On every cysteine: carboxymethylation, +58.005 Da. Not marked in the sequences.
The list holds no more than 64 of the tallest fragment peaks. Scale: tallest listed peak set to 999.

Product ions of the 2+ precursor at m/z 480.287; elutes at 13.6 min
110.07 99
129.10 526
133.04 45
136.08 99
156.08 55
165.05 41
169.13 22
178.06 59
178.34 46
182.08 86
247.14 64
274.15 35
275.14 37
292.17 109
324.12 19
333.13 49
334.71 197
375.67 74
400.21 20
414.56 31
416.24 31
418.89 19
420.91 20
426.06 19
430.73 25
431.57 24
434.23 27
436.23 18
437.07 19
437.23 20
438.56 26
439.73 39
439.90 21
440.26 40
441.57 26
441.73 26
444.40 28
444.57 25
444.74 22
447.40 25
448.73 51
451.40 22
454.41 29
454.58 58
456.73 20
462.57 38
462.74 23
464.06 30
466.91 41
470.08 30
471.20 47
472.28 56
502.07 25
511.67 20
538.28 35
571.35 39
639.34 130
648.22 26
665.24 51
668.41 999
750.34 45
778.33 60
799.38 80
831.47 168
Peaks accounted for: none made
Match: not identified

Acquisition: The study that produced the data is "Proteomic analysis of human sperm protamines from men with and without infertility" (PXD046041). The specimen is from Homo sapiens. Conditions of this sample: material: sperm; extract: acid-extracted protamines, gel bands of protamine 1 and 2. The sample was digested using chymotrypsin. Instrument of acquisition: Orbitrap Fusion Lumos.